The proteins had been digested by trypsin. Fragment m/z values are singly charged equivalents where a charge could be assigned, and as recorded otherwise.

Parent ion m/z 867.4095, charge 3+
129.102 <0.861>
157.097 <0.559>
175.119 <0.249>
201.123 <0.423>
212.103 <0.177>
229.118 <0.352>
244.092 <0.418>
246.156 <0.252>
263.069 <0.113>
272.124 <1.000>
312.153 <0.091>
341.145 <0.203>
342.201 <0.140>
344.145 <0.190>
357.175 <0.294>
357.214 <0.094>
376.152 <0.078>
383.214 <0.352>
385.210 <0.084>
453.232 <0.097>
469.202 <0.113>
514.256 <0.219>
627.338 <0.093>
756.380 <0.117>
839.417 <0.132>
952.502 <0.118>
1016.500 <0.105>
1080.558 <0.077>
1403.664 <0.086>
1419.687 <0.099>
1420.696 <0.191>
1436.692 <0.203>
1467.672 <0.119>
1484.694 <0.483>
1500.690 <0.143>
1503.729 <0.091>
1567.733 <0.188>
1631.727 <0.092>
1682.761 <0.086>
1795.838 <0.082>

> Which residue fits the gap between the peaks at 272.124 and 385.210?
The observed gap, 113.086, agrees with the residue mass of leucine or isoleucine (L/I), 113.084.

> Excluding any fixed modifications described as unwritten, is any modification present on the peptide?
Yes, report oxidation on M10 and oxidation on M16.

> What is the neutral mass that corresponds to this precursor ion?
2599.207 Da, obtained as 3 × (m/z − 1.00728).

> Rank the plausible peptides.
GVDLDQLLDM[Oxidation]PNEQLM[Oxidation]ELMHAR - 99%

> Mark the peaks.
a2 (129.10), b2 (157.10), y1 (175.12), int(DL-CO) (201.12), int(PN) (212.10), int(DL) (229.12), int(DQ) (244.09), y2 (246.16), int(DM[Oxidation]) (263.07), b3 (272.12), int(PNE) (341.15), int(LLD) (342.20), int(DLD) (344.15), int(LDQ) (357.18), a4 (357.21), int(LDM[Oxidation]) (376.15), y3 (383.21), b4 (385.21), int(PNEQ) (469.20), y4 (514.26), y5 (627.34), y6 (756.38), y7-CH4SO (839.42), y8-CH4SO (952.50), y8 (1016.50), y9-CH4SO (1080.56), y12-CH4SO (1420.70), y12-NH3 (1467.67), y12 (1484.69), y13-CH4SO (1567.73), y13 (1631.73), y14-CH4SO (1682.76), y15-CH4SO (1795.84)